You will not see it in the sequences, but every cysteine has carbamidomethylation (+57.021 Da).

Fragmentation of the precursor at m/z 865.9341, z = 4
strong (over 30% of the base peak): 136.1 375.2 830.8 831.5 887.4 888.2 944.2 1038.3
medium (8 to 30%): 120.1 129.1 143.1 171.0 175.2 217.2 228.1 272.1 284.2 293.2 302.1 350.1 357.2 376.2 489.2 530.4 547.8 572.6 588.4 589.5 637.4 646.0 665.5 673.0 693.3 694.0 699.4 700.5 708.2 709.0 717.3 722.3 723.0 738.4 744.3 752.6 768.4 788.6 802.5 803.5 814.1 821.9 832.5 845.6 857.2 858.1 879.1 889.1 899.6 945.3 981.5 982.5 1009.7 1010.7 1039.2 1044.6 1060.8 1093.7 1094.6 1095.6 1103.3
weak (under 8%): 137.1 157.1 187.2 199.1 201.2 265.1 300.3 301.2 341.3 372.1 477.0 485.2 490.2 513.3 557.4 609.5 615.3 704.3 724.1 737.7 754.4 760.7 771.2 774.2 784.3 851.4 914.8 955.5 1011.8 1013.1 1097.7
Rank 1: GILFVGHGEALYEGMIIGENAKTDDLEVNPMK
P(correct): 95%
Close rivals: GILFVGHGEALYEGMIVGENAKTEDLEVNPMK (confidence 5%)
Modifications: none
Theoretical neutral mass: 3459.7054 Da
Explained intensity: 34%
Bonds covered: 15 of 31
Order not fixed by the main ion series: G1-I2, F4-V5, G6-A10, Y12-E13, E19-L26, P30-K32
Peaks accounted for for the leading candidate: y3 (375.2), y4 (489.2), y5 (588.4), y6 (717.3), y14++ (802.5), y15++ (830.8), y16++ (887.4), y17++ (944.2), y18++ (1009.7), y19++ (1038.3), b2 (171.0), b3 (284.2), b5 (530.4), b10 (981.5), b11 (1094.6), b11++ (547.8), b13++ (694.0), y6-H2O (699.4), a2 (143.1), imm(F) (120.1), imm(Y) (136.1), y3 M+1 (376.2), y4 M+1 (490.2), b11 M+1 (1095.6)

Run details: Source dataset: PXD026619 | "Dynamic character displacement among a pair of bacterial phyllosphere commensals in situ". Species in the dataset: Rhizobium sp. Leaf68 and Sphingomonas sp. Leaf257. Digest: trypsin. These are HCD spectra acquired on Orbitrap Fusion. Expect fragment mass errors of up to 0.5 m/z.